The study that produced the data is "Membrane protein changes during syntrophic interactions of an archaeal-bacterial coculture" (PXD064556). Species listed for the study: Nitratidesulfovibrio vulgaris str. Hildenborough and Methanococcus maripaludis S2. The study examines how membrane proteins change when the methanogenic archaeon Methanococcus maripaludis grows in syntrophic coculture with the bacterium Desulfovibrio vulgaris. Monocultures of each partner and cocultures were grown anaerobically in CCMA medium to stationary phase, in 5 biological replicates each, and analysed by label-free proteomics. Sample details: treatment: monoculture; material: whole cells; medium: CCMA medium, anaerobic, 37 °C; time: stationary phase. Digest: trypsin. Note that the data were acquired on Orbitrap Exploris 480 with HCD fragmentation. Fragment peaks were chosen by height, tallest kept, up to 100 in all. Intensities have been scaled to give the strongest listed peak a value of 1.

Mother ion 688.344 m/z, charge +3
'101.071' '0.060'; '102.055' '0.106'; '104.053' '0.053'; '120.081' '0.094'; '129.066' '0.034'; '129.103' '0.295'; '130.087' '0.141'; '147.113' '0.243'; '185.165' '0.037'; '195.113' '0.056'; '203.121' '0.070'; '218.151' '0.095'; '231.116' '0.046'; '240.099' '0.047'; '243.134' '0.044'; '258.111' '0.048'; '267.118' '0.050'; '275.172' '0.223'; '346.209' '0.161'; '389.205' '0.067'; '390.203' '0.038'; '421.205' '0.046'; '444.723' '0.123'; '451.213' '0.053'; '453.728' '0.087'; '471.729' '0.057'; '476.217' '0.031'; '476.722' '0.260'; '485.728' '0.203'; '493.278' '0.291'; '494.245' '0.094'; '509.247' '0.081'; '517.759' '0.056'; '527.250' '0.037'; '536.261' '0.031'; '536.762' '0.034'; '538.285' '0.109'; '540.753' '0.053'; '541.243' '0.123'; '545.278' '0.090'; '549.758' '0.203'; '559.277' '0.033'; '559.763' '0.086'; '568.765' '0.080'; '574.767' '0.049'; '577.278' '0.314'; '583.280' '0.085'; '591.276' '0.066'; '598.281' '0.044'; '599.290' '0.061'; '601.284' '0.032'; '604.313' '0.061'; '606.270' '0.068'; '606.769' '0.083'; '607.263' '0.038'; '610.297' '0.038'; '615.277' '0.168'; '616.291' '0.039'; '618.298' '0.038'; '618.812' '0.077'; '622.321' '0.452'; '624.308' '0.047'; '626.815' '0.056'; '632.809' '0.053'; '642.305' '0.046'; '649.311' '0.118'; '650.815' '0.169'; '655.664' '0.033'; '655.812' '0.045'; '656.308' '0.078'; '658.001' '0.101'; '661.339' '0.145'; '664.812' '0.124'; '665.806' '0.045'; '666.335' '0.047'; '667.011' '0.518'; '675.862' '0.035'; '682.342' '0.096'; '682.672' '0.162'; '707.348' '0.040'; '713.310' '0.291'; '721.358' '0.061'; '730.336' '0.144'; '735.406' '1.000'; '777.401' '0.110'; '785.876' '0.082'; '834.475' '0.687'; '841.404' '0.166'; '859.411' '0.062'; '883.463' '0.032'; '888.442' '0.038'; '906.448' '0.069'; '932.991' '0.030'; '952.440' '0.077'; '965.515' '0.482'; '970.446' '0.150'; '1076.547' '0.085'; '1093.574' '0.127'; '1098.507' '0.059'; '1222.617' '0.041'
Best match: M(ox)FRFDKEQMVIEFAGAK (99%)
Modified residues: oxidation on M1 | Chemical formula: C93H143N23O26S2 | Cleavages seen: 14 of 16 | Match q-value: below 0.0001 | Taxon: Methanococcus maripaludis | Precursor neutral mass: 2062.010 Da
Marked peaks: 735.41 [y7]; 834.48 [y8]; 667.01 [precursor-CH4SO 3+]; 965.52 [y9]; 622.32 [y6]; 129.10 [y1-H2O]; 493.28 [y5]; 713.31 [b5]; 476.72 [b7-H2O 2+]; 147.11 [y1]; 275.17 [y3]; 485.73 [b7 2+]; 549.76 [b8 2+]; 615.28 [b9 2+]; 841.40 [b6]; 682.67 [precursor-NH3 3+]; 346.21 [y4]; 970.45 [b7]; 130.09 [y1-NH3]; 1093.57 [y10]; 664.81 [b10 2+]; 541.24 [b8-NH3 2+]; 649.31 [b5-CH4SO]; 777.40 [b6-CH4SO]; 538.29 [y10-H2O 2+]; 102.06 [Imm-E]; 682.34 [precursor-H2O 3+]; 218.15 [y2]; 120.08 [Imm-F]; 1076.55 [y10-NH3]; 606.77 [b9-NH3 2+]; 785.88 [b12 2+]; 952.44 [b7-H2O]; 203.12 [int. MV-CO]; 906.45 [b7-CH4SO]; 606.27 [b9-H2O 2+]; 859.41 [b13 2+]; 604.31 [y6-H2O]; 721.36 [b11 2+]; 101.07 [Imm-Q]; 1098.51 [b8]; 451.21 [b3]; 104.05 [Imm-M]; 540.75 [b8-H2O 2+]; 267.12 [a2]; 258.11 [int. EQ]; 240.10 [int. EQ-H2O]; 421.21 [b6 2+]; 231.12 [int. MV]; 655.81 [b10-H2O 2+]; 243.13 [int. IE]; 598.28 [b4]; 1222.62 [y11]; 390.20 [int. IEF]; 675.86 [y12 2+]; 129.07 [int. AG]